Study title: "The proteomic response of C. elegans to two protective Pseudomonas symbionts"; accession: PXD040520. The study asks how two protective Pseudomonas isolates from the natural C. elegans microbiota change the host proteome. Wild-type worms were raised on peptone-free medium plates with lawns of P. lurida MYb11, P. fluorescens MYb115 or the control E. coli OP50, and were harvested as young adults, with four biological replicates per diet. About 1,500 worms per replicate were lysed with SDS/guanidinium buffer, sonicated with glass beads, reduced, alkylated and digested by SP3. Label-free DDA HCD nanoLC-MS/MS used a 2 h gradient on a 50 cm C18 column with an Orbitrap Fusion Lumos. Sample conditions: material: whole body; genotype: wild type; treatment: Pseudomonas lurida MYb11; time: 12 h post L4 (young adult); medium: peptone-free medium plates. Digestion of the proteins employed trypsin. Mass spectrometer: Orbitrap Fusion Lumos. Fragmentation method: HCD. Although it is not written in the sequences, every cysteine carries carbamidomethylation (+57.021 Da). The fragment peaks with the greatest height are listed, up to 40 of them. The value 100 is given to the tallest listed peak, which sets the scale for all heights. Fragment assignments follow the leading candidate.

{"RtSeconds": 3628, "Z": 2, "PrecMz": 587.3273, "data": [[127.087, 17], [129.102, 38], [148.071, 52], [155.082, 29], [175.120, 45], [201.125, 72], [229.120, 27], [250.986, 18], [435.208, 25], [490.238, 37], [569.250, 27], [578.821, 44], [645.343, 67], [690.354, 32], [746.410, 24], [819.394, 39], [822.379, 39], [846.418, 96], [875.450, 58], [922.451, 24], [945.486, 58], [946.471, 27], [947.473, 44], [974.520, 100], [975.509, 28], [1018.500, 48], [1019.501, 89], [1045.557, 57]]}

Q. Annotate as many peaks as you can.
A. 175.120 -> y1, 578.821 -> parent-NH3^2, 746.410 -> y6, 875.450 -> y7, 974.520 -> y8, 1045.557 -> y9

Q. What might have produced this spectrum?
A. KAVEDETLLR
Assignment confidence: 0.99
Alternative assignments: none in contention